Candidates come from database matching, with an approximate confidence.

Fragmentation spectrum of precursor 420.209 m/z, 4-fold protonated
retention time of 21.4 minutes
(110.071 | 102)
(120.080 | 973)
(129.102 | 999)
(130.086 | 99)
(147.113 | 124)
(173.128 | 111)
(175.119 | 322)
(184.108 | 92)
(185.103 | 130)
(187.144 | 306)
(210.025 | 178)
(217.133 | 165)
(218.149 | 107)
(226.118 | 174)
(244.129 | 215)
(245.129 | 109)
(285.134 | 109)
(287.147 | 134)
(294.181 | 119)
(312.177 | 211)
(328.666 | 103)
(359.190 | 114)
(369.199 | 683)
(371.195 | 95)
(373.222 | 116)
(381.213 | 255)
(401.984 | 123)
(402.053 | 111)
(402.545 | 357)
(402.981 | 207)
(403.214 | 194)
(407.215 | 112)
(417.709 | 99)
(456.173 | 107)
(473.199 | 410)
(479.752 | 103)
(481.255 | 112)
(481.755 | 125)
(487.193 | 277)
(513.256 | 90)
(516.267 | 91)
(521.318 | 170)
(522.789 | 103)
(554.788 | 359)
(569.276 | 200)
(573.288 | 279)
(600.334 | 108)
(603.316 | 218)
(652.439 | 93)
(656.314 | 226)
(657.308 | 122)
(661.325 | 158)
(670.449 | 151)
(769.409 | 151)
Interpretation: DKNDPFKLM[+15.9949]GFGHR (confidence 98%)
Formula: C74H112N22O21S
Matched intensity: 52%
Bond coverage: 10 of 13
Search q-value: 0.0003
Observed mass: 1676.807 Da
Residues whose order the peaks leave open: D1-K2, N3-D4, K7-L8
Fragment ions:
(110.071 | 102) = immonium H
(120.080 | 973) = immonium F
(129.102 | 999) = ?
(130.086 | 99) = ?
(147.113 | 124) = ?
(173.128 | 111) = ?
(175.119 | 322) = y1
(184.108 | 92) = ?
(185.103 | 130) = y3++
(187.144 | 306) = ?
(210.025 | 178) = ?
(217.133 | 165) = int(PF-CO)
(218.149 | 107) = ?
(226.118 | 174) = b2-H2O
(244.129 | 215) = b2
(245.129 | 109) = int(PF)
(285.134 | 109) = ?
(287.147 | 134) = y5++
(294.181 | 119) = ?
(312.177 | 211) = y2
(328.666 | 103) = ?
(359.190 | 114) = ?
(369.199 | 683) = y3
(371.195 | 95) = ?
(373.222 | 116) = int(PFK)
(381.213 | 255) = ?
(401.984 | 123) = ?
(402.053 | 111) = ?
(402.545 | 357) = y10+++
(402.981 | 207) = ?
(403.214 | 194) = ?
(407.215 | 112) = ?
(417.709 | 99) = ?
(456.173 | 107) = b4-NH3
(473.199 | 410) = b4
(479.752 | 103) = b8++
(481.255 | 112) = y8++
(481.755 | 125) = y8++ isotope
(487.193 | 277) = ?
(513.256 | 90) = ?
(516.267 | 91) = y4
(521.318 | 170) = ?
(522.789 | 103) = y9-CH4SO++
(554.788 | 359) = y9++
(569.276 | 200) = ?
(573.288 | 279) = y5
(600.334 | 108) = ?
(603.316 | 218) = y10++
(652.439 | 93) = ?
(656.314 | 226) = ?
(657.308 | 122) = ?
(661.325 | 158) = ?
(670.449 | 151) = ?
(769.409 | 151) = y7-CH4SO

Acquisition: Sample conditions: material: biological traces on historical clothing; extract: SDS-PAGE single band, trypsin digest. Digestion was done with trypsin. Spectra were acquired on Orbitrap Astral.